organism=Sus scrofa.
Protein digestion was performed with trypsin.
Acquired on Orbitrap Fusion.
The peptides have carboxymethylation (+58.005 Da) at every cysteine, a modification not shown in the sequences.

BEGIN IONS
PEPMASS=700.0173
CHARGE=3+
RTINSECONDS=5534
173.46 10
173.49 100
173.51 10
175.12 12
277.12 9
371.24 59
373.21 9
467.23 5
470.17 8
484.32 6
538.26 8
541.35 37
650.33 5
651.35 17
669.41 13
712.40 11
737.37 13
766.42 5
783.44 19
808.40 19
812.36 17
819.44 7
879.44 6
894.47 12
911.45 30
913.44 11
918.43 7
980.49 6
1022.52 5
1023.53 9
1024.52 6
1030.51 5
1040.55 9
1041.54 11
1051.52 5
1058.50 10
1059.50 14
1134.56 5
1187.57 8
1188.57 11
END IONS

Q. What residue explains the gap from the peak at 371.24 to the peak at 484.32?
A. A residue mass of 113.08, that of leucine or isoleucine (L/I), matches the observed gap of 113.08.

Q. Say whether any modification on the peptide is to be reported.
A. No reportable modification.

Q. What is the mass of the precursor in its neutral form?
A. 2097.030 Da; that is (m/z − 1.00728) times 3.

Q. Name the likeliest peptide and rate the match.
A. TLHDAICVFEQNQGLPVR
P(correct): 99%
Other possibilities: none

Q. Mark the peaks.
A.
175.12	y1
371.24	y3
484.32	y4
541.35	y5
669.41	y6
783.44	y7
1040.55	y9
467.23	b4
538.26	b5
651.35	b6
812.36	b7
1058.50	b9
766.42	y7-NH3
894.47	y8-NH3
1023.53	y9-NH3
277.12	int(FE)
1041.54	y9 isotope

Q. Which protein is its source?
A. Amine oxidase (A0A480YBM4), residues 476 to 493 (not unique: other genes encoding it, 15).